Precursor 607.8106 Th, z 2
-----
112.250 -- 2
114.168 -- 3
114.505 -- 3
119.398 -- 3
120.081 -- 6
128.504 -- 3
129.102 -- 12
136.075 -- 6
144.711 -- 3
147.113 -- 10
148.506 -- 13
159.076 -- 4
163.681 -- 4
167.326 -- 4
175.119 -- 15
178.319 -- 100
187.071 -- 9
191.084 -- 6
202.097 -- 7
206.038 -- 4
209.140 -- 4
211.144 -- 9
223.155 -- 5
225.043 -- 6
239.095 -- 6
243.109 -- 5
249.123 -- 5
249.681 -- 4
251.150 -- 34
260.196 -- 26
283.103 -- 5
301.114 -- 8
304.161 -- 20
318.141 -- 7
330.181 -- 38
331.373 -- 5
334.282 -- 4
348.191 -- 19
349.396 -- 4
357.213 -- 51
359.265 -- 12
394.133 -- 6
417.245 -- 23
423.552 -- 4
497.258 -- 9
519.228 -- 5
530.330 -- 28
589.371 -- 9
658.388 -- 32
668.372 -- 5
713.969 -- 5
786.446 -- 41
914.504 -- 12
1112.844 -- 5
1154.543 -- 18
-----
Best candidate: ADNQQQLLER (confidence 99%)
Modifications: none
Elemental formula: C49H83N17O19
Theoretical neutral mass: 1213.6051 Da
Share of listed intensity explained: 28%
Cleavages seen: 8 of 9
Neutral mass: 1213.607 Da
Identified fragments: 175.12 = y1+ | 304.16 = y2+ | 417.25 = y3+ | 530.33 = y4+ | 658.39 = y5+ | 786.45 = y6+ | 914.50 = y7+ | 187.07 = b2+ | 301.11 = b3+ | 283.10 = b3-H2O+ | 159.08 = a2+

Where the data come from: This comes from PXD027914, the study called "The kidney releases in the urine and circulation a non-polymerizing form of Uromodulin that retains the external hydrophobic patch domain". Sample details: organism: Homo sapiens; method: Orbitrap Fusion Lumos, trypsin digest, EThcD. The proteins underwent trypsin digestion. Dissociation method: HCD.